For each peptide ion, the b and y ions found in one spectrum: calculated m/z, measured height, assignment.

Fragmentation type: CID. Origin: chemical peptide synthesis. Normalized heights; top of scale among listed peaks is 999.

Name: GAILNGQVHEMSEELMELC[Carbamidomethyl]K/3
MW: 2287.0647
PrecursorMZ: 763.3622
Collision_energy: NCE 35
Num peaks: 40
242.150 70 b3
307.143 60 y2
340.659 20 y5²⁺
355.234 70 b4
420.228 70 y3
461.722 20 y7²⁺
469.277 30 b5
510.267 30 b10²⁺
526.298 20 b6
549.270 300 y4
569.760 40 y9²⁺
575.787 70 b11²⁺
619.303 60 b12²⁺
635.280 30 y10²⁺
654.357 30 b7
680.311 430 y5
683.825 100 b13²⁺
699.801 60 y11²⁺
748.346 380 b14²⁺
753.425 60 b8
793.395 180 y6
804.888 160 b15²⁺
817.865 70 y13²⁺
870.408 260 b16²⁺
881.894 50 y14²⁺
890.484 40 b9
910.405 230 y15²⁺
922.437 130 y7
934.930 220 b17²⁺
967.426 989 y16²⁺
991.471 230 b18²⁺
1019.527 40 b10
1023.968 999 y17²⁺
1051.480 50 y8
1071.487 160 b19²⁺
1080.510 100 y18²⁺
1138.512 90 y9
1150.567 50 b11
1269.552 10 y10
1366.642 20 b13

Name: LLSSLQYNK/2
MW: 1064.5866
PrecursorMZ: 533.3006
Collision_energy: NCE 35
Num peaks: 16
227.175 200 b2
261.156 20 y2
314.207 40 b3
401.239 10 b4
420.217 40 y7²⁺
424.219 70 y3
476.759 20 y8²⁺
514.324 50 b5
552.278 90 y4
642.382 60 b6
665.362 50 y5
752.394 100 y6
805.445 20 b7
839.426 999 y7
919.488 20 b8
952.510 30 y8

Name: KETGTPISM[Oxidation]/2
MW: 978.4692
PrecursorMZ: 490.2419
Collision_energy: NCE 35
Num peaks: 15
166.053 90 y1
253.085 380 y2
258.145 30 b2
359.193 70 b3
366.169 10 y3
407.719 10 b8²⁺
416.214 40 b4
463.222 999 y4
517.262 849 b5
564.270 20 y5
614.314 10 b6
621.291 60 y6
722.339 70 y7
727.398 509 b7
814.430 180 b8

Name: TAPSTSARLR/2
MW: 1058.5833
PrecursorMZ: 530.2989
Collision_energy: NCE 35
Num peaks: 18
173.092 20 b2
175.119 90 y1
288.203 40 y2
352.214 20 y6²⁺
357.177 10 b4
386.701 20 b8²⁺
395.730 30 y7²⁺
444.304 999 y3
458.225 10 b5
479.775 100 y9²⁺
515.341 40 y4
545.257 10 b6
602.373 30 y5
703.421 30 y6
772.395 40 b8
790.453 30 y7
885.479 70 b9
887.506 60 y8

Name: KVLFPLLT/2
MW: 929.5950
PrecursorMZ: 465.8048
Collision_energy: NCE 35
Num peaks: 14
228.171 10 b2
233.150 140 y2
341.255 260 b3
346.234 10 y3
349.734 40 b6²⁺
406.276 879 b7²⁺
443.286 749 y4
488.323 679 b4
585.376 20 b5
590.355 300 y5
698.460 539 b6
703.439 30 y6
802.507 10 y7
811.544 999 b7

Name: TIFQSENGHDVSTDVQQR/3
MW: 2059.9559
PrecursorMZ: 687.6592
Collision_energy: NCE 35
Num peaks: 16
215.139 20 b2
431.236 20 y3
530.305 20 y4
614.783 40 b11²⁺
621.297 10 y11²⁺
645.331 20 y5
658.299 20 b12²⁺
678.319 30 y12²⁺
742.840 30 y13²⁺
746.379 20 y6
766.337 30 b14²⁺
786.356 180 y14²⁺
815.871 20 b15²⁺
833.411 60 y7
850.385 100 y15²⁺
923.919 999 y16²⁺

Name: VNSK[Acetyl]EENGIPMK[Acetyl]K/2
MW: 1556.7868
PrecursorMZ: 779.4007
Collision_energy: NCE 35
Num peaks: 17
317.218 40 y2
448.259 10 y3
545.312 999 y4
600.299 10 b5
658.396 20 y5
672.845 40 y11²⁺
715.417 60 y6
729.341 30 b6
829.460 30 y7
843.384 20 b7
900.406 20 b8
958.503 40 y8
1013.490 360 b9
1087.545 40 y9
1241.583 10 b11
1344.683 20 y11
1411.689 40 b12